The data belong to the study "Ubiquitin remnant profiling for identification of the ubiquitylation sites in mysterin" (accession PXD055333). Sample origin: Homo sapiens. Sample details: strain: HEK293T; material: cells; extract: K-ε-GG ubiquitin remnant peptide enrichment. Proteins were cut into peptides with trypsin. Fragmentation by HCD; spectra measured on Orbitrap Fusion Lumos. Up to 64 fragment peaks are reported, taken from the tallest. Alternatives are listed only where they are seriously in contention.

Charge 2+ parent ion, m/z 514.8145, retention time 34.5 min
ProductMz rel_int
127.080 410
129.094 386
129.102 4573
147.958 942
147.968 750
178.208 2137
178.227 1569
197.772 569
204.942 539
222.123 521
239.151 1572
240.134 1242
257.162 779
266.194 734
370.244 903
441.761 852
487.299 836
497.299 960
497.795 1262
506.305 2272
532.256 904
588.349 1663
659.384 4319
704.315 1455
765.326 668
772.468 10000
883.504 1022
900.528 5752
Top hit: QKIRDQLK
Estimated confidence: 55%
Neutral mass: 1027.614 Da
Interpreted peaks:
129.10 → y1-H2O
239.15 → b2-H2O
240.13 → b2-NH3
257.16 → b2
370.24 → b3
441.76 → b7(2+)
506.31 → parent-NH3(2+)
659.38 → y5
772.47 → y6